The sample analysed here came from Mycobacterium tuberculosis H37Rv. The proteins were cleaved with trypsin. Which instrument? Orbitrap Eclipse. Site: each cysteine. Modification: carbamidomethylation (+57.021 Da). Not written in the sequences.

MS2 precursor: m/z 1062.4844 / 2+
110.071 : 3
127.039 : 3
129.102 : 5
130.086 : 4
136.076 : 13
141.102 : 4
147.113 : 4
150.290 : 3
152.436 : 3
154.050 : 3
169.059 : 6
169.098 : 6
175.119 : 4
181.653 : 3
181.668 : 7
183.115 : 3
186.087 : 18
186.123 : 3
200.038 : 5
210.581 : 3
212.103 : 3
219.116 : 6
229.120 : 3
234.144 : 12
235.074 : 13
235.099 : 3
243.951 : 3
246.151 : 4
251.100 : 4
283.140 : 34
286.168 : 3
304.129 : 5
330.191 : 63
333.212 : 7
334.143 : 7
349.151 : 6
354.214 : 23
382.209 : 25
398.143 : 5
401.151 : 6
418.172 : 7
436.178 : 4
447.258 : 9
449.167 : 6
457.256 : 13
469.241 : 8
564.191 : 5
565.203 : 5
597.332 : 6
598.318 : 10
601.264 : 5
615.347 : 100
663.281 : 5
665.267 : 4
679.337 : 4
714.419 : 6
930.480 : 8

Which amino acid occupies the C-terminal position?
Lysine, written K.

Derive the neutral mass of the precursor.
(m/z − 1.00728) × 2 = 2122.954 Da.

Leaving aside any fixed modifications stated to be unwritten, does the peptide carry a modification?
Yes, the peptide has oxidation on M5.

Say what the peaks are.
147.113 y1 +K | 234.144 y2 +S | 333.212 y3 +V | 447.258 y4 +N | 615.347 y6 +PA | 714.419 y7 +V | 930.480 y9 +SE | 186.087 b2 +AN | 349.151 b3 +Y | 436.178 b4 +S | 129.102 y1-H2O | 130.086 y1-NH3 | 597.332 y6-H2O | 598.318 y6-NH3 | 169.059 b2-NH3 | 418.172 b4-H2O | 565.203 b5-H2O | 665.267 b6-NH3 | 141.102 int PA-CO | 169.098 int PA | 235.074 int SM(ox) | 251.100 int YS | 283.140 int PAN | 334.143 int SM(ox)V | 382.209 int VPAN | 469.241 int PANVS | 136.076 imm. Y

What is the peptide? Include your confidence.
ANYSM(ox)VFDSYSEVPANVSK - secure, 99%

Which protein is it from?
Elongation factor G (fusA, P9WNM7), residues 674 to 692.

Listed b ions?
b2, b3 and b4.